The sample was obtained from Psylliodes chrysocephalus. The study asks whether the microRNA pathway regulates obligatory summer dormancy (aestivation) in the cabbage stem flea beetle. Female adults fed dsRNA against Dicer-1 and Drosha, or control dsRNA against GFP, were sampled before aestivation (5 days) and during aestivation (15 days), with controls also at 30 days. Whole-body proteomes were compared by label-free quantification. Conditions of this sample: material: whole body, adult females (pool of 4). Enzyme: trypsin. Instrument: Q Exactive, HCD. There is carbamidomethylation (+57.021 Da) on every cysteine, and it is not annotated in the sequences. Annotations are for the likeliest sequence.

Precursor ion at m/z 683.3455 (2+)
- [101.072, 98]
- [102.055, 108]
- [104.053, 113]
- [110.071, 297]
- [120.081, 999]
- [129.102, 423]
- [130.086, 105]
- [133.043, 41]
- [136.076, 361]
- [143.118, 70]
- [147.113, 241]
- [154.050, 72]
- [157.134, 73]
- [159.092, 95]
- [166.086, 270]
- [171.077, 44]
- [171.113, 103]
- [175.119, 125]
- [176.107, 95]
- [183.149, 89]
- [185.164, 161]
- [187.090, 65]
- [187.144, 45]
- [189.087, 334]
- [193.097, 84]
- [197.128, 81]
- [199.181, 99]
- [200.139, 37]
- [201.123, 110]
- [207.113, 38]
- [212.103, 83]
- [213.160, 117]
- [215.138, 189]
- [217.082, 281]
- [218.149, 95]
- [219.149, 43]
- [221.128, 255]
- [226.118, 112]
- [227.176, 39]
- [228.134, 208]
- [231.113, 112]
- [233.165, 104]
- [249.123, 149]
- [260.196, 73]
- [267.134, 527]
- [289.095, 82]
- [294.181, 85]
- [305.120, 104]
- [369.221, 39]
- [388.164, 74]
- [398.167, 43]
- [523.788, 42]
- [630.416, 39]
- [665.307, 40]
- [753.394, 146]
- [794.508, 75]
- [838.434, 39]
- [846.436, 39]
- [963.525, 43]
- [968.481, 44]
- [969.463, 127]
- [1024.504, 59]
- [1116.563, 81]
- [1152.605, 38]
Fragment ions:
166.086  y1 +F
267.134  y2 +T
1024.504  y9
228.134  b2 +LN
249.123  y2-H2O
969.463  b9-NH3
200.139  a2
388.164  int(CQV)
101.072  immonium Q
120.081  immonium F
133.043  immonium C(cam)
Top hit: LNNSGLCQVITF (55%)